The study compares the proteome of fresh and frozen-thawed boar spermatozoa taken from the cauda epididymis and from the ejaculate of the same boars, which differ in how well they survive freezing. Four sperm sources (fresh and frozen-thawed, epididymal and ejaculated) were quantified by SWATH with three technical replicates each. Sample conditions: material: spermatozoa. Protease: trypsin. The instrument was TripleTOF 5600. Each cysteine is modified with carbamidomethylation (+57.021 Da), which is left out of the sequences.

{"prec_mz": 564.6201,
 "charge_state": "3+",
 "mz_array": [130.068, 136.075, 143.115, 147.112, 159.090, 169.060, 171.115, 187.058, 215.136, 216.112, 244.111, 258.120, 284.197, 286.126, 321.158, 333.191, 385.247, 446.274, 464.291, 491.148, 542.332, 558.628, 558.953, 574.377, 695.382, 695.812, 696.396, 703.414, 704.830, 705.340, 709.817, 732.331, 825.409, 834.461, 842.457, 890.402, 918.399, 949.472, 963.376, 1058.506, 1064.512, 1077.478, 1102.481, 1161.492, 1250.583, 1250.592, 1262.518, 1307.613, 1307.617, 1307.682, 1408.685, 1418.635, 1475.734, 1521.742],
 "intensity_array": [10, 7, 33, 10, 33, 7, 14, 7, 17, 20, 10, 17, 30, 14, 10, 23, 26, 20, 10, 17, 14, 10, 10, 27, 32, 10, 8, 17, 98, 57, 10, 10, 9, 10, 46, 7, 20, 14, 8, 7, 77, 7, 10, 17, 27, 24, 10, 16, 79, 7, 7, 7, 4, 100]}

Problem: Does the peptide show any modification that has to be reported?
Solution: Nope.

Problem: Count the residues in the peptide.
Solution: 14 residues long.

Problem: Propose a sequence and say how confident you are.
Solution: GLITGWDDMEKLWK 99%

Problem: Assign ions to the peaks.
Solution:
y1	147.112
y2	333.191
y3	446.274
y4	574.377
y5	703.414
y6	834.461
y7	949.472
y8	1064.512
y9	1250.592
y10	1307.613
y11^2	704.830
y12	1521.742
b2	171.115
b3	284.197
b4	385.247
a2	143.115
parent-H2O^3	558.628
parent-NH3^3	558.953
internal-DDME	491.148
immonium W	159.090

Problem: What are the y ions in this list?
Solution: y1, y2, y3, y4, y5, y6, y7, y8, y9, y10, y11 and y12.

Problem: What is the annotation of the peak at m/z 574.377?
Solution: The identity of the m/z 574.377 peak is y4: the last 4 residues (KLWK), charge 1+.

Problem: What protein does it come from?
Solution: Actin related protein T2 (ACTRT2, A0A8D0S6Y1), residues 78 to 91.